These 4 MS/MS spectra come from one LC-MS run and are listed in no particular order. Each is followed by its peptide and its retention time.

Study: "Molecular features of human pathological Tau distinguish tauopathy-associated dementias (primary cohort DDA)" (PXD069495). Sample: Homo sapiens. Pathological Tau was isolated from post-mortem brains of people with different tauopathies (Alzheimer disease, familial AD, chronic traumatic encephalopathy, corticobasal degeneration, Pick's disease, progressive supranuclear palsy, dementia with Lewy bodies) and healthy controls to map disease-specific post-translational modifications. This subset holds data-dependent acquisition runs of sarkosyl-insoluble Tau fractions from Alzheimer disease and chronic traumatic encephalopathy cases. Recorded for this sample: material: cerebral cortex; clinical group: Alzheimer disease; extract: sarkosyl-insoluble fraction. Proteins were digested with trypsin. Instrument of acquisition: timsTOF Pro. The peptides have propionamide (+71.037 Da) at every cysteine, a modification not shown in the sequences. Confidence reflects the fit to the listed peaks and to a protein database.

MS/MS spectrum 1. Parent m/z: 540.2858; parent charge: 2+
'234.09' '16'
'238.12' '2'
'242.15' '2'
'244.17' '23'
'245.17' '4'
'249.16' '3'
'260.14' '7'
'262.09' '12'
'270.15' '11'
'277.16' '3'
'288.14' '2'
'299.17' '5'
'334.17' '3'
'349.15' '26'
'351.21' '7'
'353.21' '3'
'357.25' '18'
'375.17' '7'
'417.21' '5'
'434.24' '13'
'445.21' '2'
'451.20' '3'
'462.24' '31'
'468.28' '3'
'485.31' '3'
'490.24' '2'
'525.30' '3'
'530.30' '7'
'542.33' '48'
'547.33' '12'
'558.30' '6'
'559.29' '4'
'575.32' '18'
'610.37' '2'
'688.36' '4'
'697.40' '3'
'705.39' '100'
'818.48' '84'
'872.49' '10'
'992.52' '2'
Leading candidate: SCLYGQLPK, firm
Peak assignments:
'234.09' '16' a2
'238.12' '2' ?
'242.15' '2' internal-QL
'244.17' '23' y2
'245.17' '4' ?
'249.16' '3' internal-LY-28
'260.14' '7' internal-CL-28
'262.09' '12' b2
'270.15' '11' ?
'277.16' '3' internal-LY
'288.14' '2' internal-CL
'299.17' '5' internal-GQL
'334.17' '3' ?
'349.15' '26' internal-YGQ
'351.21' '7' ?
'353.21' '3' y6^2+
'357.25' '18' y3
'375.17' '7' b3
'417.21' '5' ?
'434.24' '13' ?
'445.21' '2' ?
'451.20' '3' internal-CLY
'462.24' '31' internal-LYGQ
'468.28' '3' y4-17
'485.31' '3' y4
'490.24' '2' ?
'525.30' '3' y5-17
'530.30' '7' ?
'542.33' '48' y5
'547.33' '12' ?
'558.30' '6' ?
'559.29' '4' ?
'575.32' '18' ?
'610.37' '2' ?
'688.36' '4' y6-17
'697.40' '3' ?
'705.39' '100' y6
'818.48' '84' y7
'872.49' '10' ?
'992.52' '2' y8
tR = 39.5 min

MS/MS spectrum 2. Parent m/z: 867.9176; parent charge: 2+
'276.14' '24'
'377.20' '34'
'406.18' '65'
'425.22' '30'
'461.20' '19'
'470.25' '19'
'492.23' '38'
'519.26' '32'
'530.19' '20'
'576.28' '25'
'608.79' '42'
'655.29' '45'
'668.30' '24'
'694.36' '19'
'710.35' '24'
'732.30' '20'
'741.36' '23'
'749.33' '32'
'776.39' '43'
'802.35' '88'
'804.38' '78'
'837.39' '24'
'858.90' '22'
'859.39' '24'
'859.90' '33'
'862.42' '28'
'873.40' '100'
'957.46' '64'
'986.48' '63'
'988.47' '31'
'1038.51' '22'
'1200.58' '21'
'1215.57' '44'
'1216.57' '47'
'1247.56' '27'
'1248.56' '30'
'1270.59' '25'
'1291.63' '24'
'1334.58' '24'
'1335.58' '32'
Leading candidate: VGMLSNM[Oxidation]IAFYDMAR, good
Peak assignments:
'276.14' '24' ?
'377.20' '34' y3
'406.18' '65' ?
'425.22' '30' ?
'461.20' '19' ?
'470.25' '19' ?
'492.23' '38' y4
'519.26' '32' ?
'530.19' '20' ?
'576.28' '25' ?
'608.79' '42' ?
'655.29' '45' y5
'668.30' '24' ?
'694.36' '19' ?
'710.35' '24' ?
'732.30' '20' b7-17
'741.36' '23' ?
'749.33' '32' b7
'776.39' '43' ?
'802.35' '88' y6
'804.38' '78' ?
'837.39' '24' ?
'858.90' '22' p-18^2+
'859.39' '24' p-17^2+
'859.90' '33' p-17^2+ M+1
'862.42' '28' b8
'873.40' '100' y7
'957.46' '64' ?
'986.48' '63' y8
'988.47' '31' ?
'1038.51' '22' ?
'1200.58' '21' ?
'1215.57' '44' ?
'1216.57' '47' ?
'1247.56' '27' y10
'1248.56' '30' y10 M+1
'1270.59' '25' y11-64
'1291.63' '24' ?
'1334.58' '24' y11
'1335.58' '32' y11 M+1
tR = 79.2 min

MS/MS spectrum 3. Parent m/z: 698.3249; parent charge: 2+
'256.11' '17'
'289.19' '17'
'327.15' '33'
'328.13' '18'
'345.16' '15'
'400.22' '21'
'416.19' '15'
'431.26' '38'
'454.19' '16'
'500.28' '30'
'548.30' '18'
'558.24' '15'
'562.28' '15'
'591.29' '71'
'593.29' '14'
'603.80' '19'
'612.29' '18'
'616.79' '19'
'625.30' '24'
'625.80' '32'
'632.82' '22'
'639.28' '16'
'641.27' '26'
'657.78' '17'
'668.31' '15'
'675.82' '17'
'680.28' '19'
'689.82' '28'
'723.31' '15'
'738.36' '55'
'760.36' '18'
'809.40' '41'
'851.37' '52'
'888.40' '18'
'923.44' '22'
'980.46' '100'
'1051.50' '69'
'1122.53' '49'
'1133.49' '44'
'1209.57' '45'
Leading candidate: WSAAGNAFCQAAK, firm
Peak assignments:
'256.11' '17' b2-18
'289.19' '17' y3
'327.15' '33' b3-18
'328.13' '18' ?
'345.16' '15' b3
'400.22' '21' y4-17
'416.19' '15' b4
'431.26' '38' ?
'454.19' '16' ?
'500.28' '30' ?
'548.30' '18' ?
'558.24' '15' ?
'562.28' '15' ?
'591.29' '71' y5
'593.29' '14' ?
'603.80' '19' ?
'612.29' '18' ?
'616.79' '19' ?
'625.30' '24' ?
'625.80' '32' ?
'632.82' '22' ?
'639.28' '16' ?
'641.27' '26' b7-17
'657.78' '17' ?
'668.31' '15' ?
'675.82' '17' ?
'680.28' '19' ?
'689.82' '28' p-17^2+
'723.31' '15' ?
'738.36' '55' y6
'760.36' '18' ?
'809.40' '41' y7
'851.37' '52' ?
'888.40' '18' ?
'923.44' '22' y8
'980.46' '100' y9
'1051.50' '69' y10
'1122.53' '49' y11
'1133.49' '44' ?
'1209.57' '45' y12
tR = 41.0 min

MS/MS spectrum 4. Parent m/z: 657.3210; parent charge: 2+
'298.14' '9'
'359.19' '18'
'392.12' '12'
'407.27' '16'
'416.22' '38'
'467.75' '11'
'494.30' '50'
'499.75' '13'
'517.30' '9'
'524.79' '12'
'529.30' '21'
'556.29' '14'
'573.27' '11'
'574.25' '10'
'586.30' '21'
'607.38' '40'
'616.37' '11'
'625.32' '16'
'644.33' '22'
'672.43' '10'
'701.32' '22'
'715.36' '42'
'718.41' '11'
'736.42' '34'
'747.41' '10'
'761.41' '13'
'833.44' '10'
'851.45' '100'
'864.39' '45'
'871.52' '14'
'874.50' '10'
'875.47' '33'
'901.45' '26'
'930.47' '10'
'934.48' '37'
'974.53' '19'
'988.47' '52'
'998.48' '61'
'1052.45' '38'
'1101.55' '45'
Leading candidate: DSLM[Oxidation]DEISFLK, firm
Peak assignments:
'298.14' '9' b3-18
'359.19' '18' ?
'392.12' '12' internal-M[Oxidation]DE
'407.27' '16' y3
'416.22' '38' ?
'467.75' '11' y8-64^2+
'494.30' '50' y4
'499.75' '13' y8^2+
'517.30' '9' ?
'524.79' '12' ?
'529.30' '21' ?
'556.29' '14' y9^2+
'573.27' '11' ?
'574.25' '10' ?
'586.30' '21' ?
'607.38' '40' y5
'616.37' '11' ?
'625.32' '16' p-64^2+
'644.33' '22' ?
'672.43' '10' ?
'701.32' '22' ?
'715.36' '42' ?
'718.41' '11' y6-18
'736.42' '34' y6
'747.41' '10' ?
'761.41' '13' ?
'833.44' '10' y7-18
'851.45' '100' y7
'864.39' '45' ?
'871.52' '14' ?
'874.50' '10' ?
'875.47' '33' ?
'901.45' '26' ?
'930.47' '10' ?
'934.48' '37' y8-64
'974.53' '19' ?
'988.47' '52' ?
'998.48' '61' y8
'1052.45' '38' ?
'1101.55' '45' ?
tR = 77.4 min